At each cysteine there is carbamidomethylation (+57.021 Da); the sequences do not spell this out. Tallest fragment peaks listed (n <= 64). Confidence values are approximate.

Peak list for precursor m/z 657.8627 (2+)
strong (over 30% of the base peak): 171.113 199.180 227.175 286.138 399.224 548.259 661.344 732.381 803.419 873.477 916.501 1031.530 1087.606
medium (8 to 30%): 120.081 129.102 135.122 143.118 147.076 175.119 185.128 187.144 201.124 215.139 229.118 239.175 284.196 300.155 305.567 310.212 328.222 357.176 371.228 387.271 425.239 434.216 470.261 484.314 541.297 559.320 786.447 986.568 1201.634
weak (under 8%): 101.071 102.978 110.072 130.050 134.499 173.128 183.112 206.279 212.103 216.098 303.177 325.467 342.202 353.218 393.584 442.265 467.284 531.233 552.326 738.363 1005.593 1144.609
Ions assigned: 101.071 is imm. Q | 143.118 is a2 | 171.113 is b2 | 175.119 is y1 | 185.128 is internal-LA | 201.124 is internal-LD-CO | 229.118 is internal-LD | 284.196 is b3 | 286.138 is internal-GLD | 300.155 is internal-DLA | 303.177 is y2 | 342.202 is internal-LDL | 371.228 is a4 | 399.224 is b4 | 434.216 is y3 | 531.233 is y4-NH3 | 548.259 is y4 | 661.344 is y5 | 732.381 is y6 | 803.419 is y7 | 916.501 is y8 | 1031.530 is y9 | 1144.609 is y10 | 1201.634 is y11
Match: IGLDLAALNMQR (prob. 0.99)
Modifications: none
Chemical formula: C56H99N17O17S
Precursor error: -1.3 ppm
Species: Mus musculus

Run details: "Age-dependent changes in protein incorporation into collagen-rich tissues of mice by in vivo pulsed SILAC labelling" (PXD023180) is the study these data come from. Sample: Mus musculus. Sample details: treatment: pulsed SILAC heavy lysine diet. The protein sample was treated with trypsin for digestion. Fragmentation = HCD.